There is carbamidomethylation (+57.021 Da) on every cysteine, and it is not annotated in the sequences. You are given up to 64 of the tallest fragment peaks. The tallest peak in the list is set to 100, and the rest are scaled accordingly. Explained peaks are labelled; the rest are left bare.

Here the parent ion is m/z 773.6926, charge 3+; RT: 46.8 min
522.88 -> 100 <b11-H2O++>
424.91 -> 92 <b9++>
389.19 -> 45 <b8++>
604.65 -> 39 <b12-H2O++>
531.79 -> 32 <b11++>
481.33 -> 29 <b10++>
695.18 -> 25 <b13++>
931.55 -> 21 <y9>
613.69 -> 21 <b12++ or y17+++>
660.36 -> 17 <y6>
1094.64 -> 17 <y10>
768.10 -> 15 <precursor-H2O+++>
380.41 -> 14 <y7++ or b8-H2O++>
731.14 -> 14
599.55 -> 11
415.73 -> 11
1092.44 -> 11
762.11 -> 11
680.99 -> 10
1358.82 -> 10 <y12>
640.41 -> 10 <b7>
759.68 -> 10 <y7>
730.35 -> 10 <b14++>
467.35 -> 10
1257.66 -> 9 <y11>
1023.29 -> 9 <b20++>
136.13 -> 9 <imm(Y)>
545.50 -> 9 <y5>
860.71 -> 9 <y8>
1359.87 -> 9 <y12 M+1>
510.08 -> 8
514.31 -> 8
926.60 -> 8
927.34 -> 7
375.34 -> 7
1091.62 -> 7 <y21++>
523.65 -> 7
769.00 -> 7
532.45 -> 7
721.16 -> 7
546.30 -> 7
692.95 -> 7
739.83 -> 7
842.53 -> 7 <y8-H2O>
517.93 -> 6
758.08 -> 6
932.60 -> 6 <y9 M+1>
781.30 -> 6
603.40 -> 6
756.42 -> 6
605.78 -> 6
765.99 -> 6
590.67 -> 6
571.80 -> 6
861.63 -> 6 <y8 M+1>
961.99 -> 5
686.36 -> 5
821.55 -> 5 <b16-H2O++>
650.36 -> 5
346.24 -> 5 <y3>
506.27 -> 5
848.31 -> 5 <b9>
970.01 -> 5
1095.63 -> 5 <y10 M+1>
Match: HGDDGASHALTYYATVDQAAQK
Chance of being right: 99%
Not ruled out: none in contention
PTMs: none
Chemical formula: C99H147N29O36
Theoretical neutral mass: 2318.0564 Da
Mass error: -0.2 ppm
Bonds covered: 14 of 21
Precursor neutral mass: 2318.056 Da
Residues the ladder does not order: G2-S7, Q18-A19, Q21-K22

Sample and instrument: Taxonomy: Methylorubrum extorquens PA1. Recorded for this sample: strain: PA1; material: bacterial cells. The proteins underwent trypsin digestion. MS/MS on Orbitrap Fusion, fragmentation by HCD. Expect fragment mass errors of up to 0.5 m/z.